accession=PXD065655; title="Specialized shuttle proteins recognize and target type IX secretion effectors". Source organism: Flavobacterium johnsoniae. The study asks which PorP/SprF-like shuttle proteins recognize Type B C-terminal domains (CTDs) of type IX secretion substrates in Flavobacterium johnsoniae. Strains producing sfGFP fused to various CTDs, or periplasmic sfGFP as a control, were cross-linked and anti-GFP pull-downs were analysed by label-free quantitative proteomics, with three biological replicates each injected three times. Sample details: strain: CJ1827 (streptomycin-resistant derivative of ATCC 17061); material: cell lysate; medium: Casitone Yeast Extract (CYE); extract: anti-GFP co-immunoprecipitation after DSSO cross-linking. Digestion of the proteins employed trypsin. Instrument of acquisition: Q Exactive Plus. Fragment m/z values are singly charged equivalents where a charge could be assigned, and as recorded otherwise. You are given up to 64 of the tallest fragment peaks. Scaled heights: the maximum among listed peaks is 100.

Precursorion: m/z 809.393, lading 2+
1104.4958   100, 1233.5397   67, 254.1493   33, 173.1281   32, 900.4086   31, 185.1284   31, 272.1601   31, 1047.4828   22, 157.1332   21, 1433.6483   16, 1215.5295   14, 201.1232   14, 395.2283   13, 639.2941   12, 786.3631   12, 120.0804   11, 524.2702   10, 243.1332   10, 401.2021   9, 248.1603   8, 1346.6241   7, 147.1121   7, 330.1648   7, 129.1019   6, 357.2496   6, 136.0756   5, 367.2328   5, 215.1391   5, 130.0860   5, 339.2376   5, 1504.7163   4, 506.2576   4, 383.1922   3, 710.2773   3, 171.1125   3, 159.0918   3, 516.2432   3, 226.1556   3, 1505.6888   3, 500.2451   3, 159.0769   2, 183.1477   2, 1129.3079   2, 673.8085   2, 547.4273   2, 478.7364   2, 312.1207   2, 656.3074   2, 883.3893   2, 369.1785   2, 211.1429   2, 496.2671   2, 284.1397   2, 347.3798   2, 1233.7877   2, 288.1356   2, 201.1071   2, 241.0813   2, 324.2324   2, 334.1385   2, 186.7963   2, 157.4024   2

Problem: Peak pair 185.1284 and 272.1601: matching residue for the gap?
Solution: The step is 87.0317; serine (S) has residue mass 87.0320 and matches it.

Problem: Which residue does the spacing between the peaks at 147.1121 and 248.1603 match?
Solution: They sit 101.0482 apart, and that matches threonine (T) (residue mass 101.0477).

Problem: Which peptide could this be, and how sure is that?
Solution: IASLEGFNFDEFTK (almost certain, 99%)

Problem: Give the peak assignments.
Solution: y9 at 1104.4958; y10 at 1233.5397; b3-H2O at 254.1493; internal SL-CO at 173.1281; y7 at 900.4086; b2 at 185.1284; b3 at 272.1601; y8 at 1047.4828; a2 at 157.1332; y12 at 1433.6483; y10-H2O at 1215.5295; internal SL at 201.1232; y3 at 395.2283; y5 at 639.2941; y6 at 786.3631; imm. F at 120.0804; y4 at 524.2702; internal LE at 243.1332; internal ASLE at 401.2021; y2 at 248.1603; y11 at 1346.6241; y1 at 147.1121; internal SLE at 330.1648; y1-H2O at 129.1019; b4-H2O at 367.2328; internal LE-CO at 215.1391; y1-NH3 at 130.0860; y4-H2O at 506.2576; internal AS at 159.0769; y11^2 at 673.8085; y7-NH3 at 883.3893; internal EGF at 334.1385

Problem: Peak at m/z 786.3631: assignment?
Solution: Ion y6 is the peak at m/z 786.3631: the last 6 residues (FDEFTK), charge 1+.

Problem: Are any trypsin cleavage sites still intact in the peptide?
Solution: No site was missed.

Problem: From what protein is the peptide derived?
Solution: Uncharacterized protein (SAMN05444388_10634, A0A1M5PSR4), residues 188 to 201.